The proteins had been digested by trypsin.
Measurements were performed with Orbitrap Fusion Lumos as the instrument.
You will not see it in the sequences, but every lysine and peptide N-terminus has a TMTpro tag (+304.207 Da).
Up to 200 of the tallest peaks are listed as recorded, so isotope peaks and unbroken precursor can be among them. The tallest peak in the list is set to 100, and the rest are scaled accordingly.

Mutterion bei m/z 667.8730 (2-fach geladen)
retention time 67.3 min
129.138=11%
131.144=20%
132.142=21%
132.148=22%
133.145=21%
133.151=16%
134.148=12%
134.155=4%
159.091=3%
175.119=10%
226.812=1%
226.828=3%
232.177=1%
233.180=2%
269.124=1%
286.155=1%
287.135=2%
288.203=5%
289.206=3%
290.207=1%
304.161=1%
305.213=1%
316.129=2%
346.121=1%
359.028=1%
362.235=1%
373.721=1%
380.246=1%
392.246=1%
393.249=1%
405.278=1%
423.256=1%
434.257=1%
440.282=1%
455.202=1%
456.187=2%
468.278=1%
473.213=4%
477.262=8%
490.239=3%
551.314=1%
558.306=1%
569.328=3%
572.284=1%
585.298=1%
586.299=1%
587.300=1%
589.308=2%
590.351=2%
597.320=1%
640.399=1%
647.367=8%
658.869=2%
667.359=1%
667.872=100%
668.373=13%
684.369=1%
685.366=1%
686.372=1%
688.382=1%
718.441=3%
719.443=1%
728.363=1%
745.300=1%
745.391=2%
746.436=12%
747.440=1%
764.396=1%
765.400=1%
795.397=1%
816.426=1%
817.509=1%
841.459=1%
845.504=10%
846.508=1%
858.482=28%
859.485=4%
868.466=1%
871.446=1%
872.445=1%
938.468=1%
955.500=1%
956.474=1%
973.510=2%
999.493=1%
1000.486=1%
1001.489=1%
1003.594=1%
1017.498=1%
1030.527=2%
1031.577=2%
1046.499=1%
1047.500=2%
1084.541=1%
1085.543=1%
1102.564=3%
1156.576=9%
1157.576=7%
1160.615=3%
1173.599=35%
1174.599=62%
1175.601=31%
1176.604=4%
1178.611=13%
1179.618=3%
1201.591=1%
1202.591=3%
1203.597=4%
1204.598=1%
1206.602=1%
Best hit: GDLGVVWER
Conf.: 99%
Calculated mass: 1333.7315 Da | Share of listed intensity explained: 61% | Cleavages seen: 8 of 8 | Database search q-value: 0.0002 | Order taken from the database: none
Annotated peaks:
m/z 175.119: y1
m/z 304.161: y2
m/z 490.239: y3
m/z 589.308: y4
m/z 688.382: y5
m/z 745.391: y6
m/z 858.482: y7
m/z 973.510: y8
m/z 362.235: b1
m/z 477.262: b2
m/z 590.351: b3
m/z 647.367: b4
m/z 746.436: b5
m/z 845.504: b6
m/z 1031.577: b7
m/z 1160.615: b8
m/z 287.135: y2-NH3
m/z 473.213: y3-NH3
m/z 572.284: y4-NH3
m/z 841.459: y7-NH3
m/z 955.500: y8-H2O
m/z 956.474: y8-NH3
m/z 718.441: a5
m/z 817.509: a6
m/z 1003.594: a7
m/z 658.869: precursor-H2O++
m/z 667.872: precursor++
m/z 159.091: imm(W)
m/z 305.213: cleaved tag
m/z 129.138: reporter
m/z 131.144: reporter
m/z 132.142: reporter
m/z 132.148: reporter
m/z 133.145: reporter
m/z 133.151: reporter
m/z 134.148: reporter
m/z 134.155: reporter
m/z 668.373: precursor++ 13C
m/z 719.443: a5 13C
m/z 747.440: b5 13C
m/z 846.508: b6 13C
m/z 859.485: y7 13C